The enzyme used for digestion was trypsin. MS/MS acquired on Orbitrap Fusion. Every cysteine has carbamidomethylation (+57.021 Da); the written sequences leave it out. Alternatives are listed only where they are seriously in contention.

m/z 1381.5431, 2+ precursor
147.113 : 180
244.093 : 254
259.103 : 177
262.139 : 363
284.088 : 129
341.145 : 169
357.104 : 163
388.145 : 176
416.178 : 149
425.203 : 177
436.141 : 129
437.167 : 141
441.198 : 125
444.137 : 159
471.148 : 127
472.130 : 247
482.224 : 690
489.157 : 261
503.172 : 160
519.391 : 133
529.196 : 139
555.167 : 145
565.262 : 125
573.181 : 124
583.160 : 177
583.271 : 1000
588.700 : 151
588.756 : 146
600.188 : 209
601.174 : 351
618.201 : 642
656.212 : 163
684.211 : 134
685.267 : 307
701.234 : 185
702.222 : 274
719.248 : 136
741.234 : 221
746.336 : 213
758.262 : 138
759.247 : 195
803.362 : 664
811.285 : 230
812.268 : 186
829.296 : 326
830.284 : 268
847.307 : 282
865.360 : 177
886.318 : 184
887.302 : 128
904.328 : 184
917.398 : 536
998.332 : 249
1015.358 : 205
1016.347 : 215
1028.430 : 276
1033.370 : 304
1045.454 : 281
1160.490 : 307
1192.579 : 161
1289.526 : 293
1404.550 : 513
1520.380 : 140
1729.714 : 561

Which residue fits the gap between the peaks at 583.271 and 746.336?
It works out to 163.065, which fits tyrosine (Y) (residue mass 163.063).

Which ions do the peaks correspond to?
147.113 -> y1 +K, 262.139 -> y2 +D, 425.203 -> y3 +Y, 482.224 -> y4 +G, 583.271 -> y5 +T, 746.336 -> y6 +Y, 803.362 -> y7 +G, 917.398 -> y8 +N, 1045.454 -> y9 +Q, 1160.490 -> y10 +D, 1289.526 -> y11 +E, 1404.550 -> y12 +D, 1729.714 -> y15 +PEV, 865.360 -> y15++, 489.157 -> b5, 618.201 -> b6 +E, 719.248 -> b7 +T, 847.307 -> b9 +GA, 904.328 -> b10 +G, 1033.370 -> b11 +E, 565.262 -> y5-H2O, 1028.430 -> y9-NH3, 357.104 -> b4-H2O, 471.148 -> b5-H2O, 472.130 -> b5-NH3, 600.188 -> b6-H2O, 601.174 -> b6-NH3, 701.234 -> b7-H2O, 702.222 -> b7-NH3, 758.262 -> b8-H2O, 759.247 -> b8-NH3, 829.296 -> b9-H2O, 830.284 -> b9-NH3, 886.318 -> b10-H2O, 887.302 -> b10-NH3, 1015.358 -> b11-H2O, 1016.347 -> b11-NH3, 244.093 -> NE internal, 259.103 -> SGN internal, 388.145 -> SGNE internal, 437.167 -> TGYD internal, 441.198 -> PEVD internal, 685.267 -> PEVDED internal

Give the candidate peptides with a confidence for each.
DDSGNETGAGEPEVDEDQNGYTGYDK [99%]

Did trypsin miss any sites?
There are none.

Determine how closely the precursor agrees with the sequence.
Error in ppm: -1.1 (calculated m/z 1381.5446).

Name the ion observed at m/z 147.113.
The annotation at m/z 147.113 is y1, which stands for the last residue (K), charge 1+.

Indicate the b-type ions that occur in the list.
b5, b6, b7, b9, b10 and b11.